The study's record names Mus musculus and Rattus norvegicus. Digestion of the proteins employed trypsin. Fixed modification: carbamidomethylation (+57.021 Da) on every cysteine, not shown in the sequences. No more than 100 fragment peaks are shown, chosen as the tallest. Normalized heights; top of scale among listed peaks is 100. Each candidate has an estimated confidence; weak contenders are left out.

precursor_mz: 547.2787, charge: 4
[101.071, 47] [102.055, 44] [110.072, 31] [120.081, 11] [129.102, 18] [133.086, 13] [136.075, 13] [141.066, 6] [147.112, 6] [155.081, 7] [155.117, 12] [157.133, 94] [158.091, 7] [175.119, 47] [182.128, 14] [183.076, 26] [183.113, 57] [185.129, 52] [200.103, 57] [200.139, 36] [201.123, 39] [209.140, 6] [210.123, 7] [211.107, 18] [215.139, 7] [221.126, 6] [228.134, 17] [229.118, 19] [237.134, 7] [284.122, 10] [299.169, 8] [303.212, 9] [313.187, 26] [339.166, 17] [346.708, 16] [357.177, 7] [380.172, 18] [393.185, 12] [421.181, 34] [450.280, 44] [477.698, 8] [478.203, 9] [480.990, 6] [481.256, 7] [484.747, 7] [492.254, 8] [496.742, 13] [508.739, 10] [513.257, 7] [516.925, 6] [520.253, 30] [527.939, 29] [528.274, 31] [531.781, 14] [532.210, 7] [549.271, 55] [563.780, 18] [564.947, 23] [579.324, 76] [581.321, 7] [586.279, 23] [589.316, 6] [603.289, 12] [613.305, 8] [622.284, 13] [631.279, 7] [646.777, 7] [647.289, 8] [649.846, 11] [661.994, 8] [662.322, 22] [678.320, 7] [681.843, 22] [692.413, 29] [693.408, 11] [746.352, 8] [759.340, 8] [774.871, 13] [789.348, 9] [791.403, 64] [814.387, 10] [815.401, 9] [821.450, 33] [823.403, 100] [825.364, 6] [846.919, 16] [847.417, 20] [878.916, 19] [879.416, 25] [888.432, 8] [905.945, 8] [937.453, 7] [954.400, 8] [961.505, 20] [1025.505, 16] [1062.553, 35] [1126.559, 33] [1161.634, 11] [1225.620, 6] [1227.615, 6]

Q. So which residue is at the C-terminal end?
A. It is arginine (R).

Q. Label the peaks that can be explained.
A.
mz,ion
175.12,y1
303.21,y2
450.28,y3
579.32,y4
692.41,y5
346.71,y5 2+
821.45,y6
484.75,y7 2+
1025.51,y8
513.26,y8 2+
1126.56,y9
563.78,y9 2+
1225.62,y10
681.84,y11 2+
774.87,y13 2+
516.93,y13 3+
823.40,y14 2+
549.27,y14 3+
937.45,y16 2+
185.13,b2
313.19,b3
158.09,y1-NH3
961.51,y8-CH4SO
481.26,y8-CH4SO 2+
1062.55,y9-CH4SO
531.78,y9-CH4SO 2+
649.85,y11-CH4SO 2+
791.40,y14-CH4SO 2+
814.39,y14-H2O 2+
878.92,y15-H2O 2+
879.42,y15-NH3 2+
157.13,a2
155.08,internal PG
183.11,internal VT-H2O
200.10,internal AQ
200.14,internal QV-CO
201.12,internal VT
209.14,internal HV-CO
211.11,internal VE-H2O
228.13,internal QV
229.12,internal VE
237.13,internal HV
284.12,internal EPG
299.17,internal AQV
339.17,internal QVE-H2O
357.18,internal QVE
421.18,internal PGEH
520.25,internal PGEHV
101.07,Imm-Q
102.06,Imm-E
110.07,Imm-H
120.08,Imm-F

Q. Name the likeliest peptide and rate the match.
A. LAQVEPGEHVTGM[Oxidation]ELEFKR
Conf.: almost certain, 99%

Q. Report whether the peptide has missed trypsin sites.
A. Missed after K18; count 1.